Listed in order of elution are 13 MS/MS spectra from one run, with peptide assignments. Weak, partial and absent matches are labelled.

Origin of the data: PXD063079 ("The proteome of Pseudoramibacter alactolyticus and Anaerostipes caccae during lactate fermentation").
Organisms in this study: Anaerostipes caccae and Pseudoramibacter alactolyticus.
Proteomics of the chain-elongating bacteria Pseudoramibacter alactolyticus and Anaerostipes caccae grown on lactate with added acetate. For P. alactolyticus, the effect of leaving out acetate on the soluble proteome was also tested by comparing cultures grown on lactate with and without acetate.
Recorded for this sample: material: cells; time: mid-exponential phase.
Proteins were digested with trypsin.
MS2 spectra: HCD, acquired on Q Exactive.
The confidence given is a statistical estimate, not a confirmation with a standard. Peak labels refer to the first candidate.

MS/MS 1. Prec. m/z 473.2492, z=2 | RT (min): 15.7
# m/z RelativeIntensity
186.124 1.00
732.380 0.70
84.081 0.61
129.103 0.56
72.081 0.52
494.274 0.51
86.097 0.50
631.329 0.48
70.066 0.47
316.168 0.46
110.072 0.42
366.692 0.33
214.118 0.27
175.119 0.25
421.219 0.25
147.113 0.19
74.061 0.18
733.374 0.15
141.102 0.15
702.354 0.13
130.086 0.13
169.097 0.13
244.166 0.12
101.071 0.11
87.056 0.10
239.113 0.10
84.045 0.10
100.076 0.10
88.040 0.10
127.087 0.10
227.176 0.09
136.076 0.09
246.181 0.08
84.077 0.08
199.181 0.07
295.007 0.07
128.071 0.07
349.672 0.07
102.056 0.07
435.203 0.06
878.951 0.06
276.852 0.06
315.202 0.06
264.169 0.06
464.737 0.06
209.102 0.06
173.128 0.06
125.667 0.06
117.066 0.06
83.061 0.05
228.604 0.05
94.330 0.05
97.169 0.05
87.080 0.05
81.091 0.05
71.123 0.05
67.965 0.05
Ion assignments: 72.08 imm V; 74.06 imm T; 87.06 a1; 110.07 imm H; 175.12 y1; 186.12 a2; 209.10 internal HA; 214.12 b2; 239.11 internal TH; 316.17 y5++; 366.69 y6++; 464.74 precursor-NH3++; 494.27 y4; 631.33 y5; 732.38 y6
Call: NVTHATFR
Estimated probability: 65%
Other candidates: none close

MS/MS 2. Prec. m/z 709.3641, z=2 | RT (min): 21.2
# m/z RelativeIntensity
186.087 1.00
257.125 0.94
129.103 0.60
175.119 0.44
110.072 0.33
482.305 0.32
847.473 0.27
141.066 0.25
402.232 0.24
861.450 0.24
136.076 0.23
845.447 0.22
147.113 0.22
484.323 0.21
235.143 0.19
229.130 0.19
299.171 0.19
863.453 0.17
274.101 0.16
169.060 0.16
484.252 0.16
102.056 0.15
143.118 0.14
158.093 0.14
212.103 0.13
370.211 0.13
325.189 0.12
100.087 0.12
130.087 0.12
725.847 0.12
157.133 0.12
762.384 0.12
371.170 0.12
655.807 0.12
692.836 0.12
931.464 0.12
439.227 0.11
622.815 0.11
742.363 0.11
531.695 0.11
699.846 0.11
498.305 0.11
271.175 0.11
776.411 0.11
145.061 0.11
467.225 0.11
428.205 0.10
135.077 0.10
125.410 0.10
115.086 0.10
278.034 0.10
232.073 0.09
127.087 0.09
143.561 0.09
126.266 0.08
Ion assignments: -
Call: unidentified

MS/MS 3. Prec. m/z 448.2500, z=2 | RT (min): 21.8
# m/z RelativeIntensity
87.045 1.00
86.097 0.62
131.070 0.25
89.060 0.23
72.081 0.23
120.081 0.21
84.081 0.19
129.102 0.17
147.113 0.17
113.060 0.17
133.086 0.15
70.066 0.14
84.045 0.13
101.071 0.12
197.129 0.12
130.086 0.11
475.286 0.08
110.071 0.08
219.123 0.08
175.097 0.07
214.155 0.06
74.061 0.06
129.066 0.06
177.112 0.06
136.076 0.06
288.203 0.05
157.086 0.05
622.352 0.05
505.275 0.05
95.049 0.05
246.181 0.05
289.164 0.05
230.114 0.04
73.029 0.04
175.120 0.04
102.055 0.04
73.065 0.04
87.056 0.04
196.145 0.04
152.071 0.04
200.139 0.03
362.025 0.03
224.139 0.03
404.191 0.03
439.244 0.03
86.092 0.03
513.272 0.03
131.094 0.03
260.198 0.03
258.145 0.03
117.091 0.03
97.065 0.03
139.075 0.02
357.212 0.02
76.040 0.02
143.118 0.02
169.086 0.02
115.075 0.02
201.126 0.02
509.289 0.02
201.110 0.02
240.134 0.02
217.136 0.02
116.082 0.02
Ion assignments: -
Call: none found

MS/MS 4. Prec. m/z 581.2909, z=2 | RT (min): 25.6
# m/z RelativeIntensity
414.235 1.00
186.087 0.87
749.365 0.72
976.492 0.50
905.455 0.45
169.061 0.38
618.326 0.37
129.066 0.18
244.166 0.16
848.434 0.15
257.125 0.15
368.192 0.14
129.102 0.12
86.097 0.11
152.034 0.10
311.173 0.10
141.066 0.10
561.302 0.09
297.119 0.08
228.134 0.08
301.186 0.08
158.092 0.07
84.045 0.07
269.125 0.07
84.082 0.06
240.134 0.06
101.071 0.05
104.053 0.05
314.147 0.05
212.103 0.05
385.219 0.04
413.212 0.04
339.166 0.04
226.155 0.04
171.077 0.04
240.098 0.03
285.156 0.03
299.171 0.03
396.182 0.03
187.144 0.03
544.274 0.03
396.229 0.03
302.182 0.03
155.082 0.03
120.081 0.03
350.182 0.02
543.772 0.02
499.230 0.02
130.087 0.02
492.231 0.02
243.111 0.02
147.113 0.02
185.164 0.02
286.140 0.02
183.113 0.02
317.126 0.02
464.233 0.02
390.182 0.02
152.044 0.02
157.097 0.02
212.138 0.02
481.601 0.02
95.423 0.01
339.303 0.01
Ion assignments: -
Call: unassigned

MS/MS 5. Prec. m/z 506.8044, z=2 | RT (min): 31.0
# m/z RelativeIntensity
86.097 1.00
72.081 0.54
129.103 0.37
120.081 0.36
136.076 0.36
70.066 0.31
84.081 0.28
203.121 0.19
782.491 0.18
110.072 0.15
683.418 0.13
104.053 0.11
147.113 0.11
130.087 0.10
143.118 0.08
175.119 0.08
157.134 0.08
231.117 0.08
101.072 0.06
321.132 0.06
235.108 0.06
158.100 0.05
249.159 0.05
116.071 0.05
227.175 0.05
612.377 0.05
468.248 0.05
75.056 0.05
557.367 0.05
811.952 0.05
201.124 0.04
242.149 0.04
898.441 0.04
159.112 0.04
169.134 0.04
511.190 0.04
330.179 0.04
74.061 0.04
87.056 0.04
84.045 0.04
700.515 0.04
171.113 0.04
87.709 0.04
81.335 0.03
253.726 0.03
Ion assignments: 70.07 imm P; 72.08 imm V; 86.10 imm L/I; 104.05 imm M; 143.12 internal VA-CO; 171.11 internal VA; 175.12 y1; 203.12 a2; 231.12 b2; 242.15 internal VAA; 330.18 b3; 612.38 y6; 683.42 y7; 782.49 y8
Call: MVVAAIVGPR
Estimated probability: 35%
Other candidates: none close

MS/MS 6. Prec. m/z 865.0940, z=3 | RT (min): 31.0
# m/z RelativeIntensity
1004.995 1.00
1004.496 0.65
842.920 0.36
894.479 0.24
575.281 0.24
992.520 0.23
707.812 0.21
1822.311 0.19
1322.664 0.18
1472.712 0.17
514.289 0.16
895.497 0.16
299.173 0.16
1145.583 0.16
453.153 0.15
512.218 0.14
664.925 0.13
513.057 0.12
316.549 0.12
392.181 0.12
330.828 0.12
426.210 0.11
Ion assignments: -
Call: no peptide assigned

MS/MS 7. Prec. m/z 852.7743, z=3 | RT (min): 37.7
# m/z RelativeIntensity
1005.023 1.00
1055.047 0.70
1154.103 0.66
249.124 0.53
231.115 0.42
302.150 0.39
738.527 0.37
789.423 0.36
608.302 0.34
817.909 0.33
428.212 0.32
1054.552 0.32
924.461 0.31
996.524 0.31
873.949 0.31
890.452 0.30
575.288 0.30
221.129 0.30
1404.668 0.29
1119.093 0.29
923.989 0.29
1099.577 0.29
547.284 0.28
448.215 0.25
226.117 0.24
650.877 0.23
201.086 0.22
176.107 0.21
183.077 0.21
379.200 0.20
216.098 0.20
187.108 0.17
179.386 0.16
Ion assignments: -
Call: no confident match

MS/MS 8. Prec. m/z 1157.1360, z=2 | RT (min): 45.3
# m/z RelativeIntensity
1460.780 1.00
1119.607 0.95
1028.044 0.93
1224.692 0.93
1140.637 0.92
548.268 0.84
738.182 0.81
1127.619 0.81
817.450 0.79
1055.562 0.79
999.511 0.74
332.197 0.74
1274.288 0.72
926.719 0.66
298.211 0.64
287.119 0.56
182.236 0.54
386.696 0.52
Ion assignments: -
Call: unidentified

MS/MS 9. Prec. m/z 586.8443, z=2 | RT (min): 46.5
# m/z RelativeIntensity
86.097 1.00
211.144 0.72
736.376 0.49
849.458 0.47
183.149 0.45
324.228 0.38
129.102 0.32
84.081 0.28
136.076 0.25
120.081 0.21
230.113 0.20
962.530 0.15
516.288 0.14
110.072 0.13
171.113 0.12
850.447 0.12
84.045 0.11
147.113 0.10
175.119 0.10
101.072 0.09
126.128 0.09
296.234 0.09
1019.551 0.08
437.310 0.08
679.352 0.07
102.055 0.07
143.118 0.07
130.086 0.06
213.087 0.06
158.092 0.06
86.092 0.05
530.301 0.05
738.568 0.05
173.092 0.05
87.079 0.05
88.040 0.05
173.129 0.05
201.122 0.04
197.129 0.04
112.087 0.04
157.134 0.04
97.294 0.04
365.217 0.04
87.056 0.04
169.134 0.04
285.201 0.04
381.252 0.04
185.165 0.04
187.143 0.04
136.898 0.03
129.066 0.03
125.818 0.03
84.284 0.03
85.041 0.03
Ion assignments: -
Call: none found

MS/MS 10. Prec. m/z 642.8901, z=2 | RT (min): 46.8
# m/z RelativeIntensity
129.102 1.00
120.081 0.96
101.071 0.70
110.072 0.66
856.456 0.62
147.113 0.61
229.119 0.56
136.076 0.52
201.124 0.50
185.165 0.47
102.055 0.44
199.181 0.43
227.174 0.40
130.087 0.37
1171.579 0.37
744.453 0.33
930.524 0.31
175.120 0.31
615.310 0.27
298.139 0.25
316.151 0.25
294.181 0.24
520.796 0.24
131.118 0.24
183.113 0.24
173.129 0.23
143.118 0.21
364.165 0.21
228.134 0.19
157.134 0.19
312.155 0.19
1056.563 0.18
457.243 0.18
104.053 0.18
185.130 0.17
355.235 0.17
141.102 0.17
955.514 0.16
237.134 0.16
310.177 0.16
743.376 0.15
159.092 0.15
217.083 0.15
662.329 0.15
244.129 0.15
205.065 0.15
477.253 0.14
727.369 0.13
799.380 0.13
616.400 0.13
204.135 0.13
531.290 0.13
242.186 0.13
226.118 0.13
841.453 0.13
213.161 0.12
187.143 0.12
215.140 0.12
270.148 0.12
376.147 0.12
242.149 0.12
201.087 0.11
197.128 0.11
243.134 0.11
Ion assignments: 101.07 imm Q; 129.10 y1-H2O; 130.09 y1-NH3; 147.11 y1; 159.09 imm W; 199.18 a2; 227.17 b2; 242.19 y2-H2O; 355.24 b3; 520.80 y10-H2O++; 616.40 y6; 744.45 y8; 930.52 y9
Call: LLQWGAGSVLIK
Estimated probability: 80%
Other candidates: none close

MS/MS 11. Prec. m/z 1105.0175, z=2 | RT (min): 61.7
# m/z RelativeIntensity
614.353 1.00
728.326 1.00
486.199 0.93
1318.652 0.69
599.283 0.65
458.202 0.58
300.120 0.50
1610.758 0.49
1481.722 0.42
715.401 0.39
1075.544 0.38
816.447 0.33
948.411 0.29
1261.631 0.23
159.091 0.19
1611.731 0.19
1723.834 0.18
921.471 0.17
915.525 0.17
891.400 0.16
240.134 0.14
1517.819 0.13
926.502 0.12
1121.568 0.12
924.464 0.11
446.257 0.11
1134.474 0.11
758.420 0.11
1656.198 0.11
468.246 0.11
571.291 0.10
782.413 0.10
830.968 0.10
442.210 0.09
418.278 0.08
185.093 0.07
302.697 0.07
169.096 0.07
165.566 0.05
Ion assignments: -
Call: no reliable match

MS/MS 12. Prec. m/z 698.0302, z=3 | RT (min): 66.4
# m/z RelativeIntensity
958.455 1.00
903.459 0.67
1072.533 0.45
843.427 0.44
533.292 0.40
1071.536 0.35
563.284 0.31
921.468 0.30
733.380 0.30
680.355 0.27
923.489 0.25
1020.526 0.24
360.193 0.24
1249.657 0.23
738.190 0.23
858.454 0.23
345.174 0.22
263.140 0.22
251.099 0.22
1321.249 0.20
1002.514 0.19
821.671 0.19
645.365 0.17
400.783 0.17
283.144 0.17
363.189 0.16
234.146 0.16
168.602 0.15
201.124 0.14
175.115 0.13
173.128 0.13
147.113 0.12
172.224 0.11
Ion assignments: -
Call: none found

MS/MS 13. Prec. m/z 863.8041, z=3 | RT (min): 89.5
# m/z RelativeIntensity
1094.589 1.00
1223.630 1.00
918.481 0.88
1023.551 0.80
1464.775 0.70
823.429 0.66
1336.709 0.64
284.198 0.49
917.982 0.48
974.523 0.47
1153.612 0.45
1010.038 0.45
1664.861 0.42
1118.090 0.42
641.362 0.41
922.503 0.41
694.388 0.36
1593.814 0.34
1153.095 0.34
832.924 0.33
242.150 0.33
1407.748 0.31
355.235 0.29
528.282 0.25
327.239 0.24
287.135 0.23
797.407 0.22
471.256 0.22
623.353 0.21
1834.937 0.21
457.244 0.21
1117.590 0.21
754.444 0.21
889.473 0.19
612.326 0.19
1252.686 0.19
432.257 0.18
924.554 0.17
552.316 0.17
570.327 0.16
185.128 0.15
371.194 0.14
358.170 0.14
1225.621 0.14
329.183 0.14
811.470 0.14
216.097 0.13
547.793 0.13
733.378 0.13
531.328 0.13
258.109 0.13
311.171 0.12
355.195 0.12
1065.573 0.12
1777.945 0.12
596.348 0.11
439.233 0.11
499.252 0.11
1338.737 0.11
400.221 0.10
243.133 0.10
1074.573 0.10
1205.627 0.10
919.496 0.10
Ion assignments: -
Call: unknown